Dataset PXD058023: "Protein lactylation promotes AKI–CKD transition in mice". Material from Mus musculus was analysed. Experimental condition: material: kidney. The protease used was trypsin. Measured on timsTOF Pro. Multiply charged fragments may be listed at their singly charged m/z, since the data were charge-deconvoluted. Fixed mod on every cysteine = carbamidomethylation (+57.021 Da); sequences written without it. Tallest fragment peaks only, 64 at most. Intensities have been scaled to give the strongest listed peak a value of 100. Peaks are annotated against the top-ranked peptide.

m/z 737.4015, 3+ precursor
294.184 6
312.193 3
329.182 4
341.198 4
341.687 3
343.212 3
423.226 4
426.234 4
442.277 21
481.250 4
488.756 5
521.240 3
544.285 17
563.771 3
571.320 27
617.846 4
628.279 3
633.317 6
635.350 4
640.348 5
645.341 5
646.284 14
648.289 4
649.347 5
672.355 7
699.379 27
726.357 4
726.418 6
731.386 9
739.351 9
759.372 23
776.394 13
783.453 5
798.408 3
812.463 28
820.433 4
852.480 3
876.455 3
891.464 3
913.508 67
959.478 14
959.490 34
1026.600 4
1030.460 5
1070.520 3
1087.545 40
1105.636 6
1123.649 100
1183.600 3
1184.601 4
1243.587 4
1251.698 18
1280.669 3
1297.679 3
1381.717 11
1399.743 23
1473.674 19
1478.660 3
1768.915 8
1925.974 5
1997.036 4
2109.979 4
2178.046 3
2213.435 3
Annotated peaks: {"y10": 1123.649, "y8": 913.508, "b9": 1087.545, "b8": 959.490, "y7": 812.463, "y6": 699.379, "y5": 571.320, "b7": 759.372, "y4": 442.277, "y11": 1251.698, "b9^2+": 544.285, "b6": 646.284, "b12-17": 1381.717, "precursor-18^3+": 731.386, "b15": 1768.915, "internal PLT-18": 294.184, "y12^2+": 726.418, "y10-18": 1105.636, "b11^2+": 649.347, "b11-18^2+": 640.348, "b14^2+": 820.433, "internal K(+72.02)QP": 426.234, "y11-17^2+": 617.846, "y9": 1026.600, "b10": 1184.601, "internal K(+72.02)Q": 329.182, "b6-18": 628.279, "b11-17": 1280.669, "internal PLT": 312.193, "b11": 1297.679, "b9-17": 1070.520, "b15-17^2+": 876.455, "y3": 343.212}
Likeliest peptide: AALCTELK(+72.02)QPLTIQEVAPR, very likely
Formula: C96H164N26O31S
Theoretical neutral mass: 2209.1777 Da
Mass error: +2.3 ppm
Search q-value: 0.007
Protein match: Quinone oxidoreductase-like protein 2 (Cryzl2, Q3UNZ8)
Residues: 29-47
Order not shown by the fragments: A1-E6, A17-R19